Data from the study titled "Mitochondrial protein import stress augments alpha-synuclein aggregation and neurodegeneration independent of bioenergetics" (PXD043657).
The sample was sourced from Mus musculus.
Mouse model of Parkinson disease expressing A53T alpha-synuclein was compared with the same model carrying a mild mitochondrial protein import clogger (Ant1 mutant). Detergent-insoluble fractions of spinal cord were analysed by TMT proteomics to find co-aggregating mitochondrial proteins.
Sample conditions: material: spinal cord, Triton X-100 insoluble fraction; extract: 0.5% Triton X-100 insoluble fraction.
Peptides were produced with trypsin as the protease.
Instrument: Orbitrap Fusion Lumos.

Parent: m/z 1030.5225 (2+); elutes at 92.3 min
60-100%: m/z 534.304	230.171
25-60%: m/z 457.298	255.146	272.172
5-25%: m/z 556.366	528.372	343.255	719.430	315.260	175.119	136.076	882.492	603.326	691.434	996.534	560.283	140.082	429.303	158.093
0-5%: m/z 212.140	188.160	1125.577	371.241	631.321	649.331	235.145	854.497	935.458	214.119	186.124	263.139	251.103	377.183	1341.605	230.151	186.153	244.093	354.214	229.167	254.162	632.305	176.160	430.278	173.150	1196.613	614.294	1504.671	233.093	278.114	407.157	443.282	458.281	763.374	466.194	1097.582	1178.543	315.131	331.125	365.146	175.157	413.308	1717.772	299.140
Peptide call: [TMT6plex]-INVYYNEATGGN[Deamidated]YVPR (confidence 0.99)
Theoretical neutral mass: 2059.0214 Da; Precursor mass error: +4.4 ppm; Share of listed intensity explained: 88%; Bond coverage: 14 of 15; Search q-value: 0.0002; Protein match: Tubulin beta-4A chain (Tubb4a, Q9D6F9); Organism: Mus musculus; Order not fixed by the main ion series: none
Labelled peaks:
136.076 immonium Y
158.093 y1-NH3
175.119 y1
186.124 NV-CO internal
214.119 NV internal
230.171 tag ion
235.145 VY-CO internal
244.093 NE internal
254.162 y2-H2O
255.146 y2-NH3
263.139 VY internal
272.172 y2
278.114 YN internal
315.131 NEA internal
315.260 a1
331.125 TGGN[Deamidated] internal
343.255 b1
354.214 y3-NH3
371.241 y3
377.183 NVY internal
407.157 YNE internal
429.303 a2
457.298 b2
528.372 a3
534.304 y4
556.366 b3
632.305 y5-NH3
649.331 y5
691.434 a4
719.430 b4
763.374 y7
854.497 a5
882.492 b5
935.458 y9
996.534 b6
1097.582 a7
1125.577 b7
1178.543 y11
1196.613 b8
1341.605 y12
1504.671 y13
1717.772 y15